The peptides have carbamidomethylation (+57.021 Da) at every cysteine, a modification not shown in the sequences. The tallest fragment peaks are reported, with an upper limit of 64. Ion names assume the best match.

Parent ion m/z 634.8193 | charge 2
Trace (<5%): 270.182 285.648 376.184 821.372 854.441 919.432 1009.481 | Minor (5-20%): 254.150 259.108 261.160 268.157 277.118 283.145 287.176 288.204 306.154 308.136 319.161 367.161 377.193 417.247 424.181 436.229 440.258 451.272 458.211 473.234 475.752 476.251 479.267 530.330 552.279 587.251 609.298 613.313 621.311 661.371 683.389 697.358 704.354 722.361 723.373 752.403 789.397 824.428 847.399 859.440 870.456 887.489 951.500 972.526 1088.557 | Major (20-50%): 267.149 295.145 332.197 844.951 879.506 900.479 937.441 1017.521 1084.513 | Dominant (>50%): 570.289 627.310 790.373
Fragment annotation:
- y7, 627.310
- y8, 790.373
- y6, 570.289
- b3, 332.197
- y9, 937.441
- internal FF-CO, 267.149
- y10, 1084.513
- internal FF, 295.145
- internal PPGN[Deamidated], 367.161
- y5, 473.234
- internal PPGN[Deamidated]G, 424.181
- b4, 479.267
- y3, 319.161
- internal FFY, 458.211
- internal IF, 261.160
- a4, 451.272
- y6 2+, 285.648
- y4, 376.184
Best match: AIFFYGPPGN[Deamidated]GK
Posterior probability: 0.95
Could also be: none
Mods: deamidation on N10
Formula: C62H85N13O16
Calculated mass: 1267.6237 Da
Precursor mass error: +0.3 ppm
Protein match: ATPase (MXAN_3976, Q1D5B7)
Position in protein: 287-298
Precursor neutral mass: 1267.624 Da

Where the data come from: Taxonomy: Myxococcus xanthus DK 1622. Proteolysis: trypsin. Measured on Orbitrap Exploris 480 (HCD).